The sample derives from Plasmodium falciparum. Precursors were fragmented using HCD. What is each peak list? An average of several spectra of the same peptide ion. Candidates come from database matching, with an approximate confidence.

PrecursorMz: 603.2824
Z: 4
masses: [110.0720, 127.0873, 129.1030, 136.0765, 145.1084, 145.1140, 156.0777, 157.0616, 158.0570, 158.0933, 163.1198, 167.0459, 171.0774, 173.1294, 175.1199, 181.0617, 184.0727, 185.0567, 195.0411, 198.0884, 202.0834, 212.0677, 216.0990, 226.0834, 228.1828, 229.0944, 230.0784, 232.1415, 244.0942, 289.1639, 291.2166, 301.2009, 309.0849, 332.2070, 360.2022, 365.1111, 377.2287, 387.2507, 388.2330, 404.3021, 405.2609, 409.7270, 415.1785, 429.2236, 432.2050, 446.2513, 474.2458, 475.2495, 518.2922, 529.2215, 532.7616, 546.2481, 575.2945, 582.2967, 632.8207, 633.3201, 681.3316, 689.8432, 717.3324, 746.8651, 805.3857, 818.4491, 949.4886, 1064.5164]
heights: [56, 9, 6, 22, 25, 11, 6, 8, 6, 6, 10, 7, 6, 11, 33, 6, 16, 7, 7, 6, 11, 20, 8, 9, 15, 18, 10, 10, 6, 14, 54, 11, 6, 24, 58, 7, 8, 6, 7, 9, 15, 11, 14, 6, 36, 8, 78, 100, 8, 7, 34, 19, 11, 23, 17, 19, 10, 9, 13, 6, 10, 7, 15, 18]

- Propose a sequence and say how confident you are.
  (itraq4)-SGANENSNNNTVDMK(itraq4)NPC(cam)R
Estimated probability: 99%
Close rivals: nothing close

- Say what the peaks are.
  - intact tag, 145.1084
- y1-NH3, 158.0933
- y1, 175.1199
- NS-H2O internal, 184.0727
- NT-H2O internal, 198.0884
- NS internal, 202.0834
- NT internal, 216.0990
- NE-H2O internal, 226.0834
- NN internal, 229.0944
- b1, 232.1415
- NE internal, 244.0942
- b2, 289.1639
- a3, 332.2070
- b3, 360.2022
- K(itraq4)N internal, 387.2507
- y5²⁺, 409.7270
- y3-NH3, 415.1785
- y3, 432.2050
- a4, 446.2513
- b4, 474.2458
- y6²⁺, 475.2495
- MK(itraq4)N internal, 518.2922
- y4-NH3, 529.2215
- y7²⁺, 532.7616
- y4, 546.2481
- y8²⁺, 582.2967
- y9²⁺, 632.8207
- DMK(itraq4)N internal, 633.3201
- y10-NH3²⁺, 681.3316
- y10²⁺, 689.8432
- b6, 717.3324
- y11²⁺, 746.8651
- y5, 818.4491
- y6, 949.4886
- y7, 1064.5164